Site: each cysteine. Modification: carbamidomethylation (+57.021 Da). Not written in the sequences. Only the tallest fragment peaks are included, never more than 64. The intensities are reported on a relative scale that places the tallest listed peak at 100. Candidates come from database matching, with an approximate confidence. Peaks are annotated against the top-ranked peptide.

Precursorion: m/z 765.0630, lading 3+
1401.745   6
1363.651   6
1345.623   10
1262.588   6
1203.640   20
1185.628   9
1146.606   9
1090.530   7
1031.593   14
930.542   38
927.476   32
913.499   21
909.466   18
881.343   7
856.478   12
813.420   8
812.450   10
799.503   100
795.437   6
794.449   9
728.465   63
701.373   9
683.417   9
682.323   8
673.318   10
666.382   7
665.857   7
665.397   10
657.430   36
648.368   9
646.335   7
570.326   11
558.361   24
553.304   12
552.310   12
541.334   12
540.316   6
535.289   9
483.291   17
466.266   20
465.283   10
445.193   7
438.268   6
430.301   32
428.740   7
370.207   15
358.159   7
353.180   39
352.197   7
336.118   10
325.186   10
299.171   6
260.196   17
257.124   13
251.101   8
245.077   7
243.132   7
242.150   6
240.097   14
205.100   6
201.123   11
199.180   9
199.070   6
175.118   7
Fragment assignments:
* 260.196 = y_2+
* 430.301 = y_4+
* 558.361 = y_5+
* 657.430 = y_6+
* 728.465 = y_7+
* 799.503 = y_8+
* 930.542 = y_9+
* 1031.593 = y_10+
* 1146.606 = y_11+
* 1203.640 = y_12+
* 257.124 = b_2+
* 370.207 = b_3+
* 483.291 = b_4+
* 570.326 = b_5+
* 683.417 = b_6+
* 812.450 = b_7+
* 927.476 = b_8+
* 1090.530 = b_9+
* 1262.588 = b_11+
* 1363.651 = b_12+
* 541.334 = y_5-NH3+
* 1185.628 = y_12-H2O+
* 240.097 = b_2-NH3+
* 352.197 = b_3-H2O+
* 353.180 = b_3-NH3+
* 465.283 = b_4-H2O+
* 466.266 = b_4-NH3+
* 552.310 = b_5-H2O+
* 553.304 = b_5-NH3+
* 665.397 = b_6-H2O+
* 666.382 = b_6-NH3+
* 794.449 = b_7-H2O+
* 909.466 = b_8-H2O+
* 1345.623 = b_12-H2O+
* 201.123 = int LS
* 242.150 = int QL
* 243.132 = int LE
* 245.077 = int ED
* 299.171 = int AVQ
* 336.118 = int DYG
* 358.159 = int LED
* 445.193 = int SLED
Top hit: QQLLSLEDYGDTMAAVQGLLK (99%)
Error: +0.0 ppm
Intensity explained: 80%
Observed mass: 2292.167 Da
Order not fixed by the main ion series: G18-L19, L20-K21

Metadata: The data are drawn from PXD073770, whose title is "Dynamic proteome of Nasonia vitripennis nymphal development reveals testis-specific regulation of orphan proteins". The sample comes from Nasonia vitripennis. enzyme=trypsin. The instrument in this experiment was Q Exactive HF.